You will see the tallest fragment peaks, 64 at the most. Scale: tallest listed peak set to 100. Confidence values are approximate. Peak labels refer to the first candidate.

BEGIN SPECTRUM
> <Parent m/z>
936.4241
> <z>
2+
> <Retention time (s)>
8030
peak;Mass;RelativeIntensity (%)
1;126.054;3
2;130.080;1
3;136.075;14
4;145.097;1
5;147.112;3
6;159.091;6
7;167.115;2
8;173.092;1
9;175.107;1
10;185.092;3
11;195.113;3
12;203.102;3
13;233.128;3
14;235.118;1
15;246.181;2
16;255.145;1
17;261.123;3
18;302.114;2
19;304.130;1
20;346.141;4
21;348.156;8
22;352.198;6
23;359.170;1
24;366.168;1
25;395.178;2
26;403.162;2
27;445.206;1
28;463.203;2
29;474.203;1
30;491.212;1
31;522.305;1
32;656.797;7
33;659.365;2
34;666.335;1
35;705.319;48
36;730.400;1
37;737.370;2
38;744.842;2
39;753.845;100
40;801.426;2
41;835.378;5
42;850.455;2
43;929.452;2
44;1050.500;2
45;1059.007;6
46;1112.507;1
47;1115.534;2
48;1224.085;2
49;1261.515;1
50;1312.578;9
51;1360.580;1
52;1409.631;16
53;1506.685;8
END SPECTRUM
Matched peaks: 753.845 is y14++, 705.319 is y13++, 1409.631 is y13, 136.075 is Imm-Y, 1312.578 is y12, 1506.685 is y14, 348.156 is b3-H2O, 656.797 is y12++, 835.378 is y15++, 185.092 is b2-H2O, 233.128 is YP-CO internal, 203.102 is b2, 195.113 is PP internal, 261.123 is YP internal, 147.112 is y1, 744.842 is y14-H2O++, 850.455 is y8, 737.370 is y7, 395.178 is y3, 246.181 is y2, 145.097 is AT-CO internal, 666.335 is y6, 173.092 is AT internal, 366.168 is b3, 445.206 is b4-H2O, 175.107 is a2
Best match: TTYPPPTC[Methylthio]DIATGLC[Methylthio]VK (near certain)
Theoretical neutral mass: 1870.8337 Da | Precursor mass error: -0.0 ppm | Bond coverage: 10 of 16 | Protein: Venom allergen/ancylostoma secreted protein-like 1 isoform 2 (G4XWW4) | Location: 217-233 | Organism: Heligmosomoides polygyrus | Neutral mass: 1870.834 Da | Specificity: one end was not made by the enzyme | Order not fixed by the main ion series: P6-D9, T12-L14

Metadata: Sample from Heligmosomoides polygyrus bakeri. Recorded for this sample: material: excretory-secretory products; time: L4 stage (6 days post infection). The protein sample was treated with trypsin for digestion. The experiment used LTQ Orbitrap Elite as its mass spectrometer.